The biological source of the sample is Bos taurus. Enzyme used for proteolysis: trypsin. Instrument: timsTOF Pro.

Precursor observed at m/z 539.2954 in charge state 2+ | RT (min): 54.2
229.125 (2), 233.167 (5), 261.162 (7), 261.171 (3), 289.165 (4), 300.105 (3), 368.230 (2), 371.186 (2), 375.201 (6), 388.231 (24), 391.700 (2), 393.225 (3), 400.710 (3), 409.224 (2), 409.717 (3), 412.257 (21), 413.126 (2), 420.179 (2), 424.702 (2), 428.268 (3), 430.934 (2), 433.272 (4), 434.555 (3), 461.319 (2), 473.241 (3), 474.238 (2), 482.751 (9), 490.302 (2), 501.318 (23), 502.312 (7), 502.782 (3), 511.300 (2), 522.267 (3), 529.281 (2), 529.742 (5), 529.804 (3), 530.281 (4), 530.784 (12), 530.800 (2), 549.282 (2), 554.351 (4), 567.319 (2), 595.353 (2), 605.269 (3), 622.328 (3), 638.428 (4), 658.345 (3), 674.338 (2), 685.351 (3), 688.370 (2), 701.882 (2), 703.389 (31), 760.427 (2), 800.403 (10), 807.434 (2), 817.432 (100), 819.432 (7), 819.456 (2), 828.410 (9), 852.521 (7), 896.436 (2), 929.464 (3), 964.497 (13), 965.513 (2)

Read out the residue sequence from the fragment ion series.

Precursor neutral mass is 1076.576 Da (m/z 539.2954, charge state 2+).

Reading from the C-terminal end, the y series starts at water plus a proton (19.018):
y2 289.165: +270.147 = a gap that could be N + R
y3 388.231: +99.066 = V
y4 501.318: +113.087 = L/I
y ion 703.389: +202.071 = a gap that could be A + M, or C + V, or D + S
y ion 817.432: +114.043 = N
y ion 964.497: +147.065 = F
What is left from the last y ion to MH+: 113.09 = L/I

b ions, from the N-terminus, starting at a proton (1.007):
b2 261.162: +260.155 = a gap that could be F + L/I
b3 375.201: +114.039 = N

Partial sequence: LFN[202.071 Da]LV[270.147 Da]. L = Leu or Ile.

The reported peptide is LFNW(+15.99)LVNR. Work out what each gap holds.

202.071 = W(+15.99) (calculated 202.074)
270.147 = NR (calculated 270.144)
Whole peptide: calculated 1076.577 Da, measured 1076.576.

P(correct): 0.90
Ions assigned:
ion	m/z
a2	233.167
b2	261.162
y2	289.165
b3	375.201
y3	388.231
y6-NH3^2+	400.710
y6^2+	409.224
y7-NH3^2+	474.238
y7^2+	482.751
y4	501.318
internal-NW(+15.99)LV	529.281
precursor-H2O^2+	530.281
precursor-NH3^2+	530.784
y5	703.389
y6-NH3	800.403
y6	817.432
y7	964.497